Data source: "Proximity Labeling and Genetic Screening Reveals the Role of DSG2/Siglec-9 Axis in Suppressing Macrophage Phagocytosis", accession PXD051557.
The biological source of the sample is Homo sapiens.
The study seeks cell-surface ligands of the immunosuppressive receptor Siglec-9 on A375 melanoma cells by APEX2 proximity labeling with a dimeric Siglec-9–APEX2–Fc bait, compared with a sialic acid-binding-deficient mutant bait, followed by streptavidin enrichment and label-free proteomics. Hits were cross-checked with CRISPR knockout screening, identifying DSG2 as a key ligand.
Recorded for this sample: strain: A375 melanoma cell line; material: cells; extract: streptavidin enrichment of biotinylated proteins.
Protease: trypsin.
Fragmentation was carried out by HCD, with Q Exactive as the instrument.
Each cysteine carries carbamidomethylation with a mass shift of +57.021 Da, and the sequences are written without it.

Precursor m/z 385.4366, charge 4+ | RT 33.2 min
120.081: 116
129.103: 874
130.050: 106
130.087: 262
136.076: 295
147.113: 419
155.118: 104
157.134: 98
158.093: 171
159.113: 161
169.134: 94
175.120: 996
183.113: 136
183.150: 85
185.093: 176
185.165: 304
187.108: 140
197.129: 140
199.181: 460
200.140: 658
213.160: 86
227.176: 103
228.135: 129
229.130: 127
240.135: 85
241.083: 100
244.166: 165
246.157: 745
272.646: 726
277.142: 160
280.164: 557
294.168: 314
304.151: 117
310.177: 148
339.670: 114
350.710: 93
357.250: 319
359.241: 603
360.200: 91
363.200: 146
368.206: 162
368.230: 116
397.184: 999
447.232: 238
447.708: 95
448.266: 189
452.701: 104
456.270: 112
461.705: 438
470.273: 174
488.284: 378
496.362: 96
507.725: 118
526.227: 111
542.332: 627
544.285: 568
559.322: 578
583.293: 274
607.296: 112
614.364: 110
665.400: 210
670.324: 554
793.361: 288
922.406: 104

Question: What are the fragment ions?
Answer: 175.12 [y1], 246.16 [y2], 359.24 [y3], 488.28 [y4], 294.17 [b2], 607.30 [b5], 304.15 [b5++], 339.67 [b6++], 793.36 [b7], 397.18 [b7++], 922.41 [b8], 461.71 [b8++], 526.23 [b9++], 158.09 [y1-NH3], 229.13 [y2-NH3], 470.27 [y4-H2O], 277.14 [b2-NH3], 187.11 [b3-H2O++], 452.70 [b8-H2O++]

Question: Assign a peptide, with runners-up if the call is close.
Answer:
* HRPSEADEEELAR - 99%

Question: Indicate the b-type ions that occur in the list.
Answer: b2, b5, b6, b7, b8 and b9.

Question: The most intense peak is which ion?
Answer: m/z 397.184: b7++, the first 7 residues (HRPSEAD), charge 2+.

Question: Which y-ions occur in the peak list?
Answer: y1, y2, y3 and y4.